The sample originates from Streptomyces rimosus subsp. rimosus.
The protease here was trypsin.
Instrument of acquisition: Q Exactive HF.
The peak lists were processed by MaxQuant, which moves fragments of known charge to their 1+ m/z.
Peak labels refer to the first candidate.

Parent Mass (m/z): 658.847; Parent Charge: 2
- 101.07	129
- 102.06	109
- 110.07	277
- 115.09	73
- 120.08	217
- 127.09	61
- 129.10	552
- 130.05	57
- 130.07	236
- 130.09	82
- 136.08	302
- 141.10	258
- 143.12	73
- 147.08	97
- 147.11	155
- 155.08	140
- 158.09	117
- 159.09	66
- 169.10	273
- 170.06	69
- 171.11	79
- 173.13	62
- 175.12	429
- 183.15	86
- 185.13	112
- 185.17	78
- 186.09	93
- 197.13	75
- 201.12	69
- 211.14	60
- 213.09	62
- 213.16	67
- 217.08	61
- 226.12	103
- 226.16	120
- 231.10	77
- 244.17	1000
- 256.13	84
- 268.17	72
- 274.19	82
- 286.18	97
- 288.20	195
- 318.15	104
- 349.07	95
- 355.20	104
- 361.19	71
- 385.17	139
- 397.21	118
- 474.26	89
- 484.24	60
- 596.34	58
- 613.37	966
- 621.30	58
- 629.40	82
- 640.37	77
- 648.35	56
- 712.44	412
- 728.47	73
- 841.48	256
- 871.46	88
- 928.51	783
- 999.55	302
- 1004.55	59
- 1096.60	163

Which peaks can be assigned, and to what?
y1+ 175.12 | y2+ 288.20 | y5+ 613.37 | y6+ 712.44 | y7+ 841.48 | y8+ 928.51 | y9+ 999.55 | y10+ 1096.60 | b3+ 318.15 | y1-NH3+ 158.09 | y5-NH3+ 596.34 | int(GPA) 226.12 | int(PAS) 256.13 | int(PASE) 385.17 | int(PASEV) 484.24 | immonium E 102.06 | immonium Y 136.08

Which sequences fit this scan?
YGPASEVPVELR (confidence 99%)